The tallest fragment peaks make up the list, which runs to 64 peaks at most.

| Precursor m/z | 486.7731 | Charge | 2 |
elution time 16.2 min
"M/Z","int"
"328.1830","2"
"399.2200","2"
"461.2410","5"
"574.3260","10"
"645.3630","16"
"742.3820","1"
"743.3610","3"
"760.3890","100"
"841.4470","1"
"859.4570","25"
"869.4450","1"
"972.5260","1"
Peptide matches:
1) IVDALNATR (0.99)
Formula: C41H73N13O14 | Theoretical neutral mass: 971.5400 Da | Cleavages seen: 5 of 8 | Organism: Periconia digitata | Residues the ladder does not order: N6-R9
Matched peaks: 461.2410: y4, 574.3260: y5, 645.3630: y6, 760.3890: y7, 859.4570: y8, 328.1830: b3, 399.2200: b4, 742.3820: y7-H2O, 743.3610: y7-NH3, 841.4470: y8-H2O

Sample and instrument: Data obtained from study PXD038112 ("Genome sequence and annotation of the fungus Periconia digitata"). Organism of origin: Periconia digitata. Proteolytic enzyme: trypsin. Instrument: timsTOF Pro.